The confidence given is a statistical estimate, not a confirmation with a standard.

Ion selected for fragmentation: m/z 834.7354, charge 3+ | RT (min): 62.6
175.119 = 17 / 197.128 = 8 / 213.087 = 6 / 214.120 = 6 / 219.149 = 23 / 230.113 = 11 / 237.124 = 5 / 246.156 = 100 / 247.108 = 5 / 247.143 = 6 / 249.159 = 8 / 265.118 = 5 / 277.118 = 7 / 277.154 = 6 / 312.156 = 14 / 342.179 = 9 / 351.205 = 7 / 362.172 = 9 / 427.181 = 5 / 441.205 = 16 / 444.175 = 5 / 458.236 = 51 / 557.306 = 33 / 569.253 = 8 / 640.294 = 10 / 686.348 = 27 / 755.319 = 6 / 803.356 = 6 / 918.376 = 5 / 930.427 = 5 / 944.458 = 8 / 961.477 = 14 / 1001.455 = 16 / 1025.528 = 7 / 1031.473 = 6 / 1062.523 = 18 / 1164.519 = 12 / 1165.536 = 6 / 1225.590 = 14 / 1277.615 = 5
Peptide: FVDPVDEQAYLYTQFEVPDAR (near certain)
PTMs: none
Chemical formula: C115H164N26O37
Calculated monoisotopic mass: 2501.1751 Da
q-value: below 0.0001
Organism: Streptomyces peucetius
Observed mass: 2501.184 Da
Labelled peaks: 175.12 [y1]; 246.16 [y2]; 458.24 [y4]; 557.31 [y5]; 686.35 [y6]; 961.48 [y8]; 1062.52 [y9]; 1225.59 [y10]; 247.14 [b2]; 362.17 [b3]; 930.43 [b8]; 1001.46 [b9]; 1164.52 [b10]; 1277.62 [b11]; 219.15 [a2]; 197.13 [internal PV]; 213.09 [internal DP]; 230.11 [internal TQ]; 237.12 [internal YT-CO]; 247.11 [internal YT-H2O]; 249.16 [internal YL-CO]; 265.12 [internal YT]; 277.12 [internal FE]; 277.15 [internal YL]; 312.16 [internal VDP]; 427.18 [internal DPVD]; 444.18 [internal DEQA]; 569.25 [internal PVDEQ]; 640.29 [internal PVDEQA]

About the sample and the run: Biological source: Streptomyces peucetius subsp. caesius. Digested with trypsin. For these measurements the instrument was Q Exactive HF and fragmentation was done by HCD.